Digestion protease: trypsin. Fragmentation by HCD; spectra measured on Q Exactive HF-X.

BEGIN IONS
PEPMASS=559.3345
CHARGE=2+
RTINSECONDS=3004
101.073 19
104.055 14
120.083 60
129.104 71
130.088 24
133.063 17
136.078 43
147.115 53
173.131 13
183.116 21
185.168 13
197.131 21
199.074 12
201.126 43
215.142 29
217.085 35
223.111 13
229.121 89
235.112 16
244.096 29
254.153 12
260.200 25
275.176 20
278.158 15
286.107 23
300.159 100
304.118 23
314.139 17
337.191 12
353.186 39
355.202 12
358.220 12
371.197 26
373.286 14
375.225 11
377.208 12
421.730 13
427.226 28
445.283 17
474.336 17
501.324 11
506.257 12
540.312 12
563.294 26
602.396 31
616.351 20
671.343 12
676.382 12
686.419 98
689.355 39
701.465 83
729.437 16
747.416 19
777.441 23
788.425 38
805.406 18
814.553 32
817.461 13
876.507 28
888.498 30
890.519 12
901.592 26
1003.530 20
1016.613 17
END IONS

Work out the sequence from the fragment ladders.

With m/z 559.3345 and charge 2+, the precursor has a neutral mass of 1116.654 Da.

y ladder from the C-terminus, baseline water + proton = 19.018:
y1 147.115: +128.097 = K
y2 260.200: +113.085 = L/I
y3 373.286: +113.086 = L/I
y4 474.336: +101.050 = T
y5 602.396: +128.060 = Q
y6 701.465: +99.069 = V
y7 814.553: +113.088 = L/I
y8 901.592: +87.039 = S
y9 1016.613: +115.021 = perhaps D
Taking the last y ion from MH+ leaves 101.05 = T

The b ladder begins at 1.007 (a proton) and is read from the N-terminus:
b2 217.085: +216.078 = a gap, perhaps D + T, or E + S
b3 304.118: +87.033 = S

Result: T[gap 115.021]SLVQTLLK, incomplete where a mass is shown. L is written for L/I.

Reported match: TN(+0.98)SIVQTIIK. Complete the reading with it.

115.021 = N(+0.98) (calculated 115.027)
The peptide's calculated mass is 1116.639 Da.

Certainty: confident, 99%
Fragment annotation:
* 101.07 = immonium Q
* 129.10 = y1-H2O
* 130.09 = y1-NH3
* 147.12 = y1
* 199.07 = b2-H2O
* 217.09 = b2
* 260.20 = y2
* 286.11 = b3-H2O
* 304.12 = b3
* 373.29 = y3
* 474.34 = y4
* 602.40 = y5
* 701.47 = y6
* 814.55 = y7
* 901.59 = y8
* 1016.61 = y9